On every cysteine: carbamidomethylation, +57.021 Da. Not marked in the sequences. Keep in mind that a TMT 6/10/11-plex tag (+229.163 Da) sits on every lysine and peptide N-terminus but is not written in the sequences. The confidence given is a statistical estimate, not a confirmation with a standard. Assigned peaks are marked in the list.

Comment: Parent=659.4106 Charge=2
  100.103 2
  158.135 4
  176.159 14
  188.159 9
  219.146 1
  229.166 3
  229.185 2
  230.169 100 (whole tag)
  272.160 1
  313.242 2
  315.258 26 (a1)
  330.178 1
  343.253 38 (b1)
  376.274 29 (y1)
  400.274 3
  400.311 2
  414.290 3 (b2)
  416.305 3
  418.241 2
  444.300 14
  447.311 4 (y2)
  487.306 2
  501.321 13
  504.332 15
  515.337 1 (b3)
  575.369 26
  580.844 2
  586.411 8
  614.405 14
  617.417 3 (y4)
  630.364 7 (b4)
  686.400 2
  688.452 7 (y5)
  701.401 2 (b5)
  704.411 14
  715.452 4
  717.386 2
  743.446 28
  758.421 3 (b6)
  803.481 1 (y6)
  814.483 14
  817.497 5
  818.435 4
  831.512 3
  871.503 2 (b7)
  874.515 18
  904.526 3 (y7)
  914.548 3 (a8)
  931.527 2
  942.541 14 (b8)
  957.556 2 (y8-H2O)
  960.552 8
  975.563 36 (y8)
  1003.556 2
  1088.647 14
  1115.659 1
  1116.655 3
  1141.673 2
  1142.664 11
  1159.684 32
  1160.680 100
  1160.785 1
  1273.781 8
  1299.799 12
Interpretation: LATDAGLAK (prob. 99%)
Molecular formula: C53[13C]8H106N12[15N]2O17
Mass error: -0.2 ppm
Matched intensity: 39%
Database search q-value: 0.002
Taxon: Nematostella vectensis
Precursor neutral mass: 1316.807 Da
Further peaks fit a co-eluting peptide: LTGLEAQK (2+, m/z 659.41): b2 444.30, b3 501.32, y2 504.33, y3 575.37, b4 614.41, y4 704.41, b5 743.45, b6 814.48, y5 817.50, y6 874.52

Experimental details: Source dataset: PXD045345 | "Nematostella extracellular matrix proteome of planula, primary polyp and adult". Sample species: Nematostella vectensis. Sample details: material: decellularized mesoglea (extracellular matrix). Cleaved with trypsin. The data come from Q Exactive.